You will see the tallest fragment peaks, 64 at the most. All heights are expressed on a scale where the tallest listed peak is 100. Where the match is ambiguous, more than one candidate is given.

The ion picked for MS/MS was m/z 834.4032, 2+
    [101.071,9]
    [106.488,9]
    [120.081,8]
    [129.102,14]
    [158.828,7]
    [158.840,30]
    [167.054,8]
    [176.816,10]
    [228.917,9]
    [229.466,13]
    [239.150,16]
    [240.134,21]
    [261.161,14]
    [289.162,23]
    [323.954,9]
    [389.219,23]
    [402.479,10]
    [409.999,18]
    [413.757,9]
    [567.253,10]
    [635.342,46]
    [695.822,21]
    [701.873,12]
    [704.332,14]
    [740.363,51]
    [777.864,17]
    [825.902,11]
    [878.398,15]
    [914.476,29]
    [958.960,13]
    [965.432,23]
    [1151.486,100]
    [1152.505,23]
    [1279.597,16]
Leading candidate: IFQKGESPVDYDGGR (almost certain)
Mods: none | Formula: C73H110N20O25 | Theoretical neutral mass: 1666.7951 Da | Error: -1.9 ppm | Intensity explained: 46% | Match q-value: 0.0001 | Protein: Protein disulfide-isomerase A6 (PDIA6, Q15084) | Taxon: Homo sapiens | Precursor neutral mass: 1666.792 Da
Annotated peaks: 1151.486 is y11; 965.432 is y9; 289.162 is y3; 389.219 is b3; 695.822 is y13-NH3++; 777.864 is y14++; 1279.597 is y12; 878.398 is y8; 261.161 is b2; 704.332 is y13++; 825.902 is p-NH3++; 567.253 is y5; 101.071 is immonium Q; 120.081 is immonium F

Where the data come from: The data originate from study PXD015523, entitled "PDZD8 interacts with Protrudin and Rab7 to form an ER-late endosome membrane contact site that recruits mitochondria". Species: Homo sapiens. Sample conditions: strain: HCT116; material: cells; treatment: DSP crosslinking; extract: immunoprecipitation, on-bead tryptic digest. Peptides were generated by digestion with trypsin. The measurements were made on Q Exactive Plus. The software merged each recognised isotope cluster into one peak at charge 1.